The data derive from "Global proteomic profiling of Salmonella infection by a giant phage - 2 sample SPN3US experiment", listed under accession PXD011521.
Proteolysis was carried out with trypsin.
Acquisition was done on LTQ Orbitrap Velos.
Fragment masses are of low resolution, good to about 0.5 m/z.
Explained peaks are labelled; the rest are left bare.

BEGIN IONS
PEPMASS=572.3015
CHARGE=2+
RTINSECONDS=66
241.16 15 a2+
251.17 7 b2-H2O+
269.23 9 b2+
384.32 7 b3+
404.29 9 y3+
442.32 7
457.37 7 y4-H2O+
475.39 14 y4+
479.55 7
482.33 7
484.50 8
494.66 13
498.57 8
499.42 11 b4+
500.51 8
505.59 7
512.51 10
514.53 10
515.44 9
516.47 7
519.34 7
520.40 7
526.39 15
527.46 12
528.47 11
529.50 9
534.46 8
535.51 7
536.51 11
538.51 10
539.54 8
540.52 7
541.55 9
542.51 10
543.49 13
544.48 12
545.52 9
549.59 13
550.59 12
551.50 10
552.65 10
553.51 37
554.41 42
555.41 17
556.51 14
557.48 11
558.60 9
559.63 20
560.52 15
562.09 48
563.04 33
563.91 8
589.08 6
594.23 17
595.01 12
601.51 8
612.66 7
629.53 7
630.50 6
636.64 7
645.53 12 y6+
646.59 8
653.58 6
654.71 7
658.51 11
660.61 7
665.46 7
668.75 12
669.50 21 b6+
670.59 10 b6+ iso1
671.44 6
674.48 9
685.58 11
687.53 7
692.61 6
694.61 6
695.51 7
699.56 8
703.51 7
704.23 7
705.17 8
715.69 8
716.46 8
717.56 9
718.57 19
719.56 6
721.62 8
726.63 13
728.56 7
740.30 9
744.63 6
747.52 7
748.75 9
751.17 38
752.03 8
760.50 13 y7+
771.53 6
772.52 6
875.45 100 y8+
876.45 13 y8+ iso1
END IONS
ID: (ac)-LIDDAVAWAK, likely, 80%
Precursor neutral mass: 1142.588 Da